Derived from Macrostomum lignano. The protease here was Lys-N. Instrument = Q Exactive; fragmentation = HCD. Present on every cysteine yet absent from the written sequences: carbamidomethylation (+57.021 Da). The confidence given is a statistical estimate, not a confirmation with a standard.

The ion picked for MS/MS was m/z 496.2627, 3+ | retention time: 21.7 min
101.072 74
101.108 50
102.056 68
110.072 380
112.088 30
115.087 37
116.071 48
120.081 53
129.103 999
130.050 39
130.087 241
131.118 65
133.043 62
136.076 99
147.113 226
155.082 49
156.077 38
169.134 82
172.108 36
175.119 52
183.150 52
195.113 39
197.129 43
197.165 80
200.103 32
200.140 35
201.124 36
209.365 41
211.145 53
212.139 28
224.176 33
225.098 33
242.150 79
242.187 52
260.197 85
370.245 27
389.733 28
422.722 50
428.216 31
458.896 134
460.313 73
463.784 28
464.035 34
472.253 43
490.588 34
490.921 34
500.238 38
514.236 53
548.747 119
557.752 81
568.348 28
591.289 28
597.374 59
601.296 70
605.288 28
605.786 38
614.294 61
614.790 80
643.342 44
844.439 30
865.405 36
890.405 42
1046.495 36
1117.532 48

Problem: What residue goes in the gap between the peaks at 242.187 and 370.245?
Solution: Peak-to-peak difference 128.058; matches glutamine (Q), residue mass 128.059.

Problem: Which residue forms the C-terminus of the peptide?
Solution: Lysine (K)

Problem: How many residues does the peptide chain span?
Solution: Residues: 13.

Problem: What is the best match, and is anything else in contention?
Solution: KLQASDSCHSLLK
Conf.: 0.99
Competing matches: none

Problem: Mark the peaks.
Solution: y1 147.113, y2 260.197, y4 460.313, y5 597.374, y7 844.439, y7++ 422.722, y9 1046.495, y10 1117.532, b2 242.187, b3 370.245, b6 643.342, b8 890.405, b9++ 514.236, b10++ 557.752, b11++ 614.294, y1-H2O 129.103, y1-NH3 130.087, y11-NH3++ 614.790, b2-H2O 224.176, b4-H2O++ 212.139, b10-H2O++ 548.747, b11-H2O++ 605.288, b11-NH3++ 605.786, a1 101.108, p-NH3+++ 490.588, internal-QA-CO 172.108, internal-QA 200.103, internal-SL 201.124, internal-HS 225.098, internal-LQ 242.150, Q immonium 101.072, H immonium 110.072, C(cam) immonium 133.043, p-NH3+++ isotope 490.921

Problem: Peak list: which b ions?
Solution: b2, b3, b6, b8, b9, b10 and b11.